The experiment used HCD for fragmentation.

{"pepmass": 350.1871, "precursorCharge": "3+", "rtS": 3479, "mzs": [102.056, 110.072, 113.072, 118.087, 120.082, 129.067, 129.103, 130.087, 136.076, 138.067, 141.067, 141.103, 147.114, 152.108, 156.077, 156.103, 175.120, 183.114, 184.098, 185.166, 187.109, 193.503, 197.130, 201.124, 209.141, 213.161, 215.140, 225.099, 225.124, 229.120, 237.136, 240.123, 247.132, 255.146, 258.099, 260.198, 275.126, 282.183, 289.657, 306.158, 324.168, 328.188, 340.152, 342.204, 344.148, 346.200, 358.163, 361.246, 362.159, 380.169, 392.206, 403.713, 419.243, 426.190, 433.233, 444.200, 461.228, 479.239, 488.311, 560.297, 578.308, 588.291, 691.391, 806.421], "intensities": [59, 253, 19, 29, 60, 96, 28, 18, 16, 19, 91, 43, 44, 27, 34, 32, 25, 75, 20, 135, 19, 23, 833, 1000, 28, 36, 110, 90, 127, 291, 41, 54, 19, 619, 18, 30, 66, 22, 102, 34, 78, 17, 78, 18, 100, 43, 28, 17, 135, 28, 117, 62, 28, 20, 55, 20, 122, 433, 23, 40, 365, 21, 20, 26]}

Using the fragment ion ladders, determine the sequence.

Since the precursor at m/z 350.1871 has charge 3+, its neutral mass is 1047.539 Da.

y-ion series, C-terminus onward, starting at 19.018 (water plus a proton):
y1 118.087: +99.069 = V
y2 255.146: +137.059 = H
y3 392.206: +137.060 = H
y4 479.239: +87.033 = S
y5 578.308: +99.069 = V
y6 691.391: +113.083 = L/I
y7 806.421: +115.030 = D
From the last y ion to the whole peptide (MH+): 242.13 = a gap (could be E + L/I, or K + N, in either order)

Result: <242.13>DLVSHHV, incomplete where a mass is shown. L = Leu or Ile.

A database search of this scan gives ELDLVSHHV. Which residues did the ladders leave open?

The gap of 242.13 is EL, calculated 242.127.
The whole peptide comes to 1047.535 Da, against 1047.539 measured.

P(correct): 0.99
Peak identities:
* 118.087 = y1
* 255.146 = y2
* 392.206 = y3
* 479.239 = y4
* 240.123 = y4^2
* 578.308 = y5
* 289.657 = y5^2
* 691.391 = y6
* 346.200 = y6^2
* 806.421 = y7
* 403.713 = y7^2
* 358.163 = b3
* 237.136 = y2-18
* 461.228 = y4-18
* 560.297 = y5-18
* 225.124 = b2-18
* 340.152 = b3-18
* 102.056 = a1
* 215.140 = a2
* 185.166 = LV-28 internal
* 187.109 = VS internal
* 201.124 = LD-28 internal
* 213.161 = LV internal
* 225.099 = SH internal
* 229.120 = LD internal
* 247.132 = HH-28 internal
* 275.126 = HH internal
* 306.158 = VSH-18 internal
* 324.168 = VSH internal
* 328.188 = DLV internal
* 342.204 = LDL internal
* 344.148 = SHH-18 internal
* 362.159 = SHH internal
* 110.072 = imm. H